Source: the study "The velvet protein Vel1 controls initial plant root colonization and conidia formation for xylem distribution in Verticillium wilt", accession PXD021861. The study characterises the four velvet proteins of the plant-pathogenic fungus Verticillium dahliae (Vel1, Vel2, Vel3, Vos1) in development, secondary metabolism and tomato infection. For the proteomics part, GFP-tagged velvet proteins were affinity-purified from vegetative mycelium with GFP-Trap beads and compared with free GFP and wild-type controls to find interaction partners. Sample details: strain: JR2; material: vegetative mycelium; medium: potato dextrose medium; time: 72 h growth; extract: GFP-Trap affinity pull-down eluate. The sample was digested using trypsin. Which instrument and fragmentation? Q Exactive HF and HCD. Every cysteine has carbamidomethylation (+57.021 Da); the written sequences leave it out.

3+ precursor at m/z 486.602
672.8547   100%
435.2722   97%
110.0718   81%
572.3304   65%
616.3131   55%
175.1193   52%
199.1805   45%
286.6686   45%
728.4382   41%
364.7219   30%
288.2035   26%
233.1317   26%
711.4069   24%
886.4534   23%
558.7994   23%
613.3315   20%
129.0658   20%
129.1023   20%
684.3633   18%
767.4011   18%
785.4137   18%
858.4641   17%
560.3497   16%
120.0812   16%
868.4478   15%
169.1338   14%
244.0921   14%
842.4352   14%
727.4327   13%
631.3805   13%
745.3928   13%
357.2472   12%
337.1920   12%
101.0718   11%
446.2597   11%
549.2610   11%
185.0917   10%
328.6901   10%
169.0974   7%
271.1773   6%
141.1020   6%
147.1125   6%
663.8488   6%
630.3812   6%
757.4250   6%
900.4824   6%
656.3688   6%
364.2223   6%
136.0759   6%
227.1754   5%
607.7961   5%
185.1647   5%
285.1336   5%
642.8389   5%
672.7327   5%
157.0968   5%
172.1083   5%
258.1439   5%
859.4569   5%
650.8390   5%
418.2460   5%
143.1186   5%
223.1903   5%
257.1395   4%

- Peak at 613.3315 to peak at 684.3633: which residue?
  They sit 71.0318 apart, and that matches alanine (A) (residue mass 71.0371).

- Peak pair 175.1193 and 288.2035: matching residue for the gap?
  Between the peaks lies a gap of 113.0842, matching leucine or isoleucine (L/I), for which the residue mass is 113.0841.

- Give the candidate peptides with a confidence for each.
  IIDRDATTHFLR - 0.99

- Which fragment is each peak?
  175.1193: y1 | 288.2035: y2 | 435.2722: y3 | 572.3304: y4 | 286.6686: y4(2+) | 337.1920: y5(2+) | 558.7994: y9(2+) | 616.3131: y10(2+) | 672.8547: y11(2+) | 227.1754: b2 | 613.3315: b5 | 684.3633: b6 | 785.4137: b7 | 886.4534: b8 | 271.1773: y2-NH3 | 418.2460: y3-NH3 | 607.7961: y10-NH3(2+) | 663.8488: y11-H2O(2+) | 767.4011: b7-H2O | 868.4478: b8-H2O | 199.1805: a2 | 656.3688: a6 | 757.4250: a7 | 858.4641: a8 | 257.1395: HF-CO internal | 285.1336: HF internal | 110.0718: H immonium | 120.0812: F immonium
Looks chimeric with: AGDPALGLEK, 2+, precursor 485.77. Ions: 129.0658: b2 | 147.1125: y1 | 244.0921: b3 | 446.2597: y4 | 630.3812: y6 | 727.4327: y7